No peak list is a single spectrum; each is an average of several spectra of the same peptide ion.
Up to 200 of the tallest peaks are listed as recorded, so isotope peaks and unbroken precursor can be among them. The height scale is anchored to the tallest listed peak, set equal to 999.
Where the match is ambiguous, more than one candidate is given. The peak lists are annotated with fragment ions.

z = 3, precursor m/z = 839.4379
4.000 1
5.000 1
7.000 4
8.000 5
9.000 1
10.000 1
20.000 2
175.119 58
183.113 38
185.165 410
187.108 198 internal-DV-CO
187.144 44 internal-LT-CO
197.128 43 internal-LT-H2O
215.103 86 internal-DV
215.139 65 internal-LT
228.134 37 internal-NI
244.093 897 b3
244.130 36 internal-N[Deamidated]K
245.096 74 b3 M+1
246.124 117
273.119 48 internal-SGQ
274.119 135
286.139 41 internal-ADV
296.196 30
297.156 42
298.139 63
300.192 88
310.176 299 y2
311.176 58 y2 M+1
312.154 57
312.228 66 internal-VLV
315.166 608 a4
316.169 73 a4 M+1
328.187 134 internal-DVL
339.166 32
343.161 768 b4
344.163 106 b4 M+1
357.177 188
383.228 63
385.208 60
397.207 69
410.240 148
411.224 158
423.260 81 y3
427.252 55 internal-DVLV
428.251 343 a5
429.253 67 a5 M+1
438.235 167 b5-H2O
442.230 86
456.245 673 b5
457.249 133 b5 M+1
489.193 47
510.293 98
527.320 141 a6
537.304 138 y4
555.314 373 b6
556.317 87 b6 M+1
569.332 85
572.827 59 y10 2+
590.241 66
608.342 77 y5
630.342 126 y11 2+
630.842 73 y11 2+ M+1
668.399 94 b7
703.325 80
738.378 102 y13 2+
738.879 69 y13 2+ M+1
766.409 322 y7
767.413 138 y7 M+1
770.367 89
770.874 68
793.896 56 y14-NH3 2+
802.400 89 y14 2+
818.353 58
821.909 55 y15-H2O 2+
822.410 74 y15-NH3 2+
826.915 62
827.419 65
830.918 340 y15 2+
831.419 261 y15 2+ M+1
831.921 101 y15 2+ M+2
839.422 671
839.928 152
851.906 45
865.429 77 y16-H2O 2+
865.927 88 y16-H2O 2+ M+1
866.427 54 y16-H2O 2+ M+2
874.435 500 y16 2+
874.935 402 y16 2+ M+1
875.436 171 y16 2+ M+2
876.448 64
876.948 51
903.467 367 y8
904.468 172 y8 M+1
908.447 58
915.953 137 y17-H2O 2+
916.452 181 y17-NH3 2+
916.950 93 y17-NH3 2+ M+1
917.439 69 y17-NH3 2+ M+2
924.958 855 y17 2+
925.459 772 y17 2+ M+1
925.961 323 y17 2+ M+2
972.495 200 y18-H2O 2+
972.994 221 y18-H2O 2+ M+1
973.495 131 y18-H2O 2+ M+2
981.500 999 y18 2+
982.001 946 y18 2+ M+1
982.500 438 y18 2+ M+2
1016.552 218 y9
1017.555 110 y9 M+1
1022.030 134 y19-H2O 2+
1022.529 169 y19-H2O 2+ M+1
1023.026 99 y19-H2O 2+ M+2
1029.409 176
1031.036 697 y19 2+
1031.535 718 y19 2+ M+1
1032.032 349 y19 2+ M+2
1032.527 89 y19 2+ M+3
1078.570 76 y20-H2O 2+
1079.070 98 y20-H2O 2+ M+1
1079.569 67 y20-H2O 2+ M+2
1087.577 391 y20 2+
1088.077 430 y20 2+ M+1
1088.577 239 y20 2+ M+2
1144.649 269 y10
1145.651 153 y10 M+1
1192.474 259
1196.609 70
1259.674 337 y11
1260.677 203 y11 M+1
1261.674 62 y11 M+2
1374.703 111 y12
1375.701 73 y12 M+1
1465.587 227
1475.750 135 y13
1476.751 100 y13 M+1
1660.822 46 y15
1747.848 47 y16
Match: GADVLVLTSGQTDN[Deamidated]KIHGTANIYK
Assignment confidence: secure
Lower-ranked matches: nothing close
Elemental formula: C109H178N30O38 | Theoretical neutral mass: 2515.2918 Da | Share of listed intensity explained: 83% | Bond coverage: 19 of 23 | Protein: Uncharacterized protein YahO (yahO, P75694) | Location: 66-89

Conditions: The sample was sourced from Escherichia coli. The method of fragmentation was HCD.